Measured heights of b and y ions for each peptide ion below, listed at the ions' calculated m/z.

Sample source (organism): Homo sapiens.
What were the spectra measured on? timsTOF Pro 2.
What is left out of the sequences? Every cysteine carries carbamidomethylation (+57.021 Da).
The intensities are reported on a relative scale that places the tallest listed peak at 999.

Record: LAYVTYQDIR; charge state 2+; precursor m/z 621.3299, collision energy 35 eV
548.308 (200) [b5] 694.352 (566) [y5] 711.371 (599) [b6] 795.400 (533) [y6] 894.468 (999) [y7] 1057.531 (511) [y8] 1067.541 (621) [b9] 1128.568 (644) [y9]

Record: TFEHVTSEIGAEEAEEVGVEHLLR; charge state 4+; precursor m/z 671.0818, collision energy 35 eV
288.203 (377) [y2] 401.287 (268) [y3] 466.211 (415) [b8^2] 515.225 (399) [b4] 526.298 (459) [y9^2] 538.346 (349) [y4] 551.264 (573) [b10^2] 590.820 (410) [y10^2]
614.293 (431) [b5] 626.338 (999) [y11^2] 651.304 (508) [b12^2] 667.389 (617) [y5] 690.859 (420) [y12^2] 715.341 (633) [b6] 715.825 (426) [b13^2] 766.457 (377) [y6]
790.899 (306) [y14^2] 802.373 (279) [b7] 819.410 (415) [y15^2] 823.478 (524) [y7] 922.547 (246) [y8] 931.416 (775) [b8] 1044.500 (513) [b9] 1051.589 (573) [y9]
1101.521 (388) [b10] 1172.558 (115) [b11] 1180.632 (218) [y10] 1251.669 (273) [y11] 1301.601 (246) [b12] 1380.712 (420) [y12] 1509.754 (131) [y13]

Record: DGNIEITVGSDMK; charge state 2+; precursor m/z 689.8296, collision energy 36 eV
400.183 (999) [b4] 537.234 (883) [y5] 737.350 (290) [y7] 850.434 (927) [y8] 979.477 (898) [y9]

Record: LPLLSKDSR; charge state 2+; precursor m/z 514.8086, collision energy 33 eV
324.228 (933) [b3] 437.312 (889) [b4] 505.273 (999) [y4] 592.305 (483) [y5] 705.389 (812) [y6] 818.473 (692) [y7]

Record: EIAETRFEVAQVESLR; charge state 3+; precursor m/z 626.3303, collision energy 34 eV
243.134 (573) [b2] 375.235 (350) [y3] 488.740 (592) [b8^2] 504.278 (865) [y4] 603.346 (585) [y5] 667.365 (656) [y11^2] 700.362 (165) [b6] 717.889 (738) [y12^2]
731.405 (999) [y6] 782.410 (490) [y13^2] 802.442 (796) [y7] 817.928 (694) [y14^2] 901.510 (242) [y8] 976.473 (146) [b8] 1030.553 (293) [y9] 1075.542 (356) [b9]
1177.621 (235) [y10] 1274.638 (261) [b11]

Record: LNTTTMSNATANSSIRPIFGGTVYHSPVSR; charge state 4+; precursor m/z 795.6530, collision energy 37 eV
329.182 (735) [b3] 423.217 (850) [y7^2] 458.272 (769) [y4] 545.304 (873) [y5] 682.363 (666) [y6] 845.426 (632) [y7] 1039.520 (448) [b20^2] 1073.064 (999) [y20^2]
1123.587 (781) [y21^2] 1159.585 (815) [y11] 1259.643 (712) [y24^2]

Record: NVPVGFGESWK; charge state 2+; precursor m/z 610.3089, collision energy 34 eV
311.171 (670) [b3] 333.192 (58) [y2] 420.224 (574) [y3] 549.267 (309) [y4] 606.288 (58) [y5] 753.357 (251) [y6] 810.378 (889) [y7] 909.446 (419) [y8]
1006.499 (999) [y9]